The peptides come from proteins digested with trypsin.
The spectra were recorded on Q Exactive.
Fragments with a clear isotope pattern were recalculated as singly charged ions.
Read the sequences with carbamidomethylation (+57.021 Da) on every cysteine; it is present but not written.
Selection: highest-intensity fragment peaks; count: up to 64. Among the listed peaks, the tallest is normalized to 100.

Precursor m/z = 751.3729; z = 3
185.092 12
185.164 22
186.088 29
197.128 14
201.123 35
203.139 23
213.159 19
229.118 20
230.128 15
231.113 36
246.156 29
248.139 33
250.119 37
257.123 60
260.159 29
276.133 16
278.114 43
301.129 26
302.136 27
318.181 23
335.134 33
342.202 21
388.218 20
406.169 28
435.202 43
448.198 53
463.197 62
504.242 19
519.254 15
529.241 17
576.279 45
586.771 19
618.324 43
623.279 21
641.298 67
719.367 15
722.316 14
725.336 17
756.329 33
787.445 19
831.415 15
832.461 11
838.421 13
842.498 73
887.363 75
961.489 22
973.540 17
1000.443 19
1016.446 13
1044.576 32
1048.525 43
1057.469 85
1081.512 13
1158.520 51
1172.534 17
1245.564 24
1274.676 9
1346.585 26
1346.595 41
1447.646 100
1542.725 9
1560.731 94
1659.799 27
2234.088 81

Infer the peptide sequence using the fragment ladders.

Precursor m/z = 751.3729, charge = 3+, neutral mass = 2251.097 Da.

The y ions, taken from the C-terminus, build up from water plus a proton (19.018):
y2 246.156: +227.138 = a gap that could be A + R, or L/I + N, or Q + V
y4 504.242: +258.086 = perhaps E + E
y5 641.298: +137.056 = H
y6 756.329: +115.031 = D
y7 887.363: +131.034 = M
y8 1000.443: +113.080 = L/I
y9 1057.469: +57.026 = G
y10 1158.520: +101.051 = T
y11 1245.564: +87.044 = S
y12 1346.595: +101.031 = T
y13 1447.646: +101.051 = T
y14 1560.731: +113.085 = L/I
y15 1659.799: +99.068 = V
From the last y ion to the intact peptide (MH+): 592.31 = an unread stretch

Together the steps give {592.31}VLTTSTGLMDH{258.086}{227.138}, with each open stretch written as its mass. Mass does not tell L from I, so L stands for either.

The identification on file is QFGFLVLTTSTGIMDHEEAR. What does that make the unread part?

QFGFL accounts for the 592.31 gap (calc. 592.301).
EE accounts for the 258.086 gap (calc. 258.085).
AR accounts for the 227.138 gap (calc. 227.138).
Whole peptide: calculated 2251.094 Da, measured 2251.097.

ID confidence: near certain
Fragment annotation:
* 246.156 = y_2
* 504.242 = y_4
* 641.298 = y_5
* 756.329 = y_6
* 887.363 = y_7
* 1000.443 = y_8
* 1057.469 = y_9
* 529.241 = y_9^2
* 1158.520 = y_10
* 1245.564 = y_11
* 623.279 = y_11^2
* 1346.595 = y_12
* 1447.646 = y_13
* 1560.731 = y_14
* 1659.799 = y_15
* 276.133 = b_2
* 1542.725 = y_14-H2O
* 463.197 = b_4-NH3
* 576.279 = b_5-NH3
* 787.445 = b_7-H2O
* 248.139 = a_2
* 185.164 = LV-CO internal
* 213.159 = LV internal
* 318.181 = GFL internal